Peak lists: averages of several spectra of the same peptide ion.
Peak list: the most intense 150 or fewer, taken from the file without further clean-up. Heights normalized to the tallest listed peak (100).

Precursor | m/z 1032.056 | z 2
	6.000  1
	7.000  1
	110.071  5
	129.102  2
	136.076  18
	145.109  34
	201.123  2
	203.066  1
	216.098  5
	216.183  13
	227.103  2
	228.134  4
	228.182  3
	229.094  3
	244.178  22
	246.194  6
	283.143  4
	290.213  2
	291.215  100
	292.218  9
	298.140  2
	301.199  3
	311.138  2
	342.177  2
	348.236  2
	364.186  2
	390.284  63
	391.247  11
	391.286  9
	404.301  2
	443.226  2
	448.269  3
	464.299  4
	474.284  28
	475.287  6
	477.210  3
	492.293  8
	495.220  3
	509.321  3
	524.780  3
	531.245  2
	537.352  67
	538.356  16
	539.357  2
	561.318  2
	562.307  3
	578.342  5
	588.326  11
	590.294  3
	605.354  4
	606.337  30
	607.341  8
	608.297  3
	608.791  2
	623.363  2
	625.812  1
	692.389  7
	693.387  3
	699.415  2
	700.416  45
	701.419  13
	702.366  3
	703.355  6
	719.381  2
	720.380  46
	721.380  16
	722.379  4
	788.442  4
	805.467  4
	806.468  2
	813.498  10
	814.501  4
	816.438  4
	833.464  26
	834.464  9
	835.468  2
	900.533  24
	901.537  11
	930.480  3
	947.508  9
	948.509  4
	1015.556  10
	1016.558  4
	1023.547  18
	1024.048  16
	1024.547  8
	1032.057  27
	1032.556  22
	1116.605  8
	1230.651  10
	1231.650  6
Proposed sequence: (itraq4)-VFTNNLNTDSLYFVK(itraq4)
Posterior probability: 99%
Chemical formula: C90[13C]6H147N21[15N]2O27
Share of listed intensity explained: 93%
Backbone bonds with an ion: 14 of 14
Assignments: y1 291.215; y2 390.284; y3 537.352; y4 700.416; y5 813.498; y6 900.533; y7 1015.556; y8 1116.605; y9 1230.651; b1 244.178; b2 391.247; b3 492.293; b4 606.337; b5 720.380; b6 833.464; b7 947.508; b3-H2O 474.284; b4-H2O 588.326; b5-H2O 702.366; b5-NH3 703.355; b6-NH3 816.438; b7-NH3 930.480; a1 216.183; a3 464.299; a4 578.342; a5 692.389; a6 805.467; prec-NH3^2+ 1023.547; prec^2+ 1032.057; internal SL 201.123; internal DS 203.066; internal TN 216.098; internal NL 228.134; internal NN 229.094; internal YF-CO 283.143; internal YF 311.138; internal NNL 342.177; internal SLY 364.186; internal TNNL 443.226; internal FTNN 477.210; immonium Y 136.076; whole tag 145.109; y1 isotope 292.218; y2 isotope 391.286; b3-H2O isotope 475.287; y3 isotope 538.356; y3 2nd isotope 539.357; b4 isotope 607.341; a5 isotope 693.387; y4 isotope 701.419; b5 isotope 721.380; b5 2nd isotope 722.379; a6 isotope 806.468; y5 isotope 814.501; b6 isotope 834.464; b6 2nd isotope 835.468; y6 isotope 901.537; b7 isotope 948.509; y7 isotope 1016.558; prec-NH3^2+ isotope 1024.048; prec-NH3^2+ 2nd isotope 1024.547; prec^2+ isotope 1032.556; y9 isotope 1231.650

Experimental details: Sample origin: Plasmodium falciparum. Fragmented using HCD.